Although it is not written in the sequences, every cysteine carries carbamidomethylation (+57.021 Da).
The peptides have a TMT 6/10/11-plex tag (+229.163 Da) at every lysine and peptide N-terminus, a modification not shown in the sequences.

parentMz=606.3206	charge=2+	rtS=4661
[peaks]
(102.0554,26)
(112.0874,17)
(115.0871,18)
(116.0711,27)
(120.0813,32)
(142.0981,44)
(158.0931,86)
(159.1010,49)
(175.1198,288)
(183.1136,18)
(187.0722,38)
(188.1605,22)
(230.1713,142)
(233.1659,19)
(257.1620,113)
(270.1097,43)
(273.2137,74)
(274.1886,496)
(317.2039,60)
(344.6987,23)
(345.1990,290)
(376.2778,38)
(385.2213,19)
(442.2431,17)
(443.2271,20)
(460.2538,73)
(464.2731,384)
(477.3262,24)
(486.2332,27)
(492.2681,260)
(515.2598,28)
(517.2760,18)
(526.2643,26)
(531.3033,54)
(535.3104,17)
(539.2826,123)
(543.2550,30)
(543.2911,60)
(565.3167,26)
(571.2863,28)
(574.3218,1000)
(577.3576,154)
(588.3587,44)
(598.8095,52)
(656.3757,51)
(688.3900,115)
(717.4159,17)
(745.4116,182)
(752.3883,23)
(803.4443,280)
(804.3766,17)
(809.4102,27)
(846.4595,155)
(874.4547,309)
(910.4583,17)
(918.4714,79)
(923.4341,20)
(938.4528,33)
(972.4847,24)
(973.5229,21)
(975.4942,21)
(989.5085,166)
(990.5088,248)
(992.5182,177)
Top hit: DFLM[Oxidation]GEVR, very strong, 99%
Modified residues: oxidation on M4; Elemental formula: C50[13C]4H87N12[15N]O16S; Monoisotopic mass: 1210.6219 Da; Error: +3.9 ppm; Source protein: Pyruvate:ferredoxin oxidoreductase (Dhaf_0054, B8FY18); Organism: Desulfitobacterium hafniense; Stretches of unproven order: L3-M4
Peaks accounted for: E immonium at 102.06; R-NH3 immonium at 112.09; F immonium at 120.08; y1-NH3 at 158.09; y1 at 175.12; tag ion at 230.17; y2-NH3 at 257.16; y2 at 274.19; a1 at 317.20; b1 at 345.20; y3-H2O at 385.22; y4-H2O at 442.24; y4-NH3 at 443.23; y4 at 460.25; a2 at 464.27; b2 at 492.27; y5-CH4SO at 543.29; precursor-CH4SO++ at 574.32; a3 at 577.36; y6-CH4SO at 656.38; b4-CH4SO at 688.39; b5-CH4SO at 745.41; b4 at 752.39; y7-CH4SO at 803.44; b5 at 809.41; b6-CH4SO at 874.45; a6 at 910.46; b6 at 938.45; b7-CH4SO at 973.52

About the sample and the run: The material is from Desulfitobacterium hafniense DCB-2. Desulfitobacterium hafniense strain DCB-2 was grown in six conditions (pyruvate fermentation and five respiratory combinations of electron donors: pyruvate, lactate, H2; and acceptors: fumarate, the organohalide 3-chloro-4-hydroxyphenylacetate) to identify proteins linked to each energy metabolism. Triplicate cultures (18 samples) were split over two TMT10plex sets with a pooled bridge channel, each set fractionated into 12 OFF-Gel fractions. Recorded for this sample: strain: DCB-2; material: cells; extract: OFF-Gel peptide fraction; fraction: 01. The peptides come from proteins digested with trypsin. Note that the data were acquired on Orbitrap Fusion Lumos with HCD fragmentation.